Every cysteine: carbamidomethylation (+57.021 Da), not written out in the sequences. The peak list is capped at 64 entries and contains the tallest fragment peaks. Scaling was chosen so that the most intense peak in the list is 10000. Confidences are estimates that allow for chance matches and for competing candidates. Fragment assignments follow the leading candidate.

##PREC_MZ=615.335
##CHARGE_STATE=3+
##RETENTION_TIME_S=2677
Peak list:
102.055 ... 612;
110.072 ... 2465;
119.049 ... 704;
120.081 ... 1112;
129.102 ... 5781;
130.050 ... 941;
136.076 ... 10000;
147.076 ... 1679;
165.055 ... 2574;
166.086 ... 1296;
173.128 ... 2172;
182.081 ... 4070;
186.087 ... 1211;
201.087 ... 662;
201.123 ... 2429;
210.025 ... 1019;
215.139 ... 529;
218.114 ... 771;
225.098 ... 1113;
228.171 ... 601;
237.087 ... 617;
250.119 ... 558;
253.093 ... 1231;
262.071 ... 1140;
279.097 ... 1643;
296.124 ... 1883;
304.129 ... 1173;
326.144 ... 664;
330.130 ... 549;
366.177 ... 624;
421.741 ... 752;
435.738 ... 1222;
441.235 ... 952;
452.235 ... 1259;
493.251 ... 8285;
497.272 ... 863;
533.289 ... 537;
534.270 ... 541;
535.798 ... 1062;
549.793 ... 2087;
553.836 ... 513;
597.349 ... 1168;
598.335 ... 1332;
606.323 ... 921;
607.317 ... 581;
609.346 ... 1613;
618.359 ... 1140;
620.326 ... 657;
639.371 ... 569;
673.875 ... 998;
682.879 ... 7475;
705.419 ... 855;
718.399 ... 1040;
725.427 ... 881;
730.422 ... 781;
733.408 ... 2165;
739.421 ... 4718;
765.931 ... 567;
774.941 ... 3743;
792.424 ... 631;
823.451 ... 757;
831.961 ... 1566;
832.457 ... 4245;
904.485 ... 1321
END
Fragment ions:
182.081 → y1 +Y
296.124 → y2 +N
201.123 → b2 +SL
553.836 → b10^2
618.359 → b11^2 +E
682.879 → b12^2 +E
739.421 → b13^2 +I
774.941 → b14^2 +A
831.961 → b15^2 +N
279.097 → y2-NH3
673.875 → b12-H2O^2
730.422 → b13-H2O^2
765.931 → b14-H2O^2
823.451 → b15-NH3^2
173.128 → a2
186.087 → int AN
201.087 → int AE
228.171 → int VK
330.130 → int AEE
102.055 → imm E
110.072 → imm H
136.076 → imm Y
Suggested sequence: SLVKKHKDVAEEIANY - 0.90
Mods: none
Calculated monoisotopic mass: 1842.9840 Da
Explained intensity: 46%
Bonds covered: 7 of 15
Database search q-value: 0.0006
Protein: Spectrin beta chain, non-erythrocytic 1 (SPTBN1, Q01082)
Position in protein: 781-796
Taxon: Homo sapiens
Termini: one end was not made by the enzyme

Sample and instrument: organism=Homo sapiens. Proteolysis: chymotrypsin. The mass spectrometer used was Q Exactive Plus, with HCD as the fragmentation method.